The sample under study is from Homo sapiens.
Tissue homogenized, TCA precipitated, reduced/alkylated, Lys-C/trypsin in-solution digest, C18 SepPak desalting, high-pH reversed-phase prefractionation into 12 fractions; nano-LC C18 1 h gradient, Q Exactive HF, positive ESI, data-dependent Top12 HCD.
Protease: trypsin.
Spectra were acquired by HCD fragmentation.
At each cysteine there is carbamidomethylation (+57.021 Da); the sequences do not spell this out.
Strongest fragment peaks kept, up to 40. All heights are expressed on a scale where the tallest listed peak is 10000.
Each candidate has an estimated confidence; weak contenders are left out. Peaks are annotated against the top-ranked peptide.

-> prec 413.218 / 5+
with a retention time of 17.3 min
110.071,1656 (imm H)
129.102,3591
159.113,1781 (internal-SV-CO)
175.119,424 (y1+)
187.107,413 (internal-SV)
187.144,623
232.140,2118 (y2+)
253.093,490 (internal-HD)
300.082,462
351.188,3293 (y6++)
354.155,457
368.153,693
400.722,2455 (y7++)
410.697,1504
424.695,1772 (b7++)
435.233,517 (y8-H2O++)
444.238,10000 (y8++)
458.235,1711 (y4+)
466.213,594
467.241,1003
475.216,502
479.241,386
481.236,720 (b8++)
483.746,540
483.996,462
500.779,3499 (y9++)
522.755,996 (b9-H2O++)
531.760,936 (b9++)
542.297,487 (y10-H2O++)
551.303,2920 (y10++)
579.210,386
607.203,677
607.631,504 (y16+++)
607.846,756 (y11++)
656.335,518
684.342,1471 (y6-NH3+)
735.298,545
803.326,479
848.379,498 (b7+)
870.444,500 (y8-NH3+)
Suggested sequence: IKGCHDHLTLSVSRPEGR
Assignment confidence: 0.98
Close rivals: none in contention
PTMs: only the fixed ones; Molecular formula: C86H144N30O27S; Bond coverage: 10 of 17; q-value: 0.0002; Protein's organism: Homo sapiens; Neutral mass: 2061.054 Da